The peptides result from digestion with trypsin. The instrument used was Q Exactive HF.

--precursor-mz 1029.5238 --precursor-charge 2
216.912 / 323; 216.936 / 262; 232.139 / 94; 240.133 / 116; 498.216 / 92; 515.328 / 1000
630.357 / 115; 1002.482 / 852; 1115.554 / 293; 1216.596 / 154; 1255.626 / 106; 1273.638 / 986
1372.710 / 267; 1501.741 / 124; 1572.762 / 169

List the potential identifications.
1) GISVEAEVGTIGGEEDGIIGR, probability 0.99

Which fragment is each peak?
y2 232.139, y5 515.328, y6 630.357, y10 1002.482, y11 1115.554, y12 1216.596, y13 1273.638, y14 1372.710, y15 1501.741, y16 1572.762, y13-H2O 1255.626, b3-H2O 240.133

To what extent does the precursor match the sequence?
That is an error of +2.6 ppm, since the calculated m/z is 1029.5211.

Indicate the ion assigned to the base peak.
Assignment for m/z 515.328: y5, i.e. the last 5 residues (GIIGR), charge 1+.

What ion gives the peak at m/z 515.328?
m/z 515.328 is identified as y5, representing the last 5 residues (GIIGR), charge 1+.

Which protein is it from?
Fructose-bisphosphate aldolase (fba, Q9ZES7), residues 30 to 50.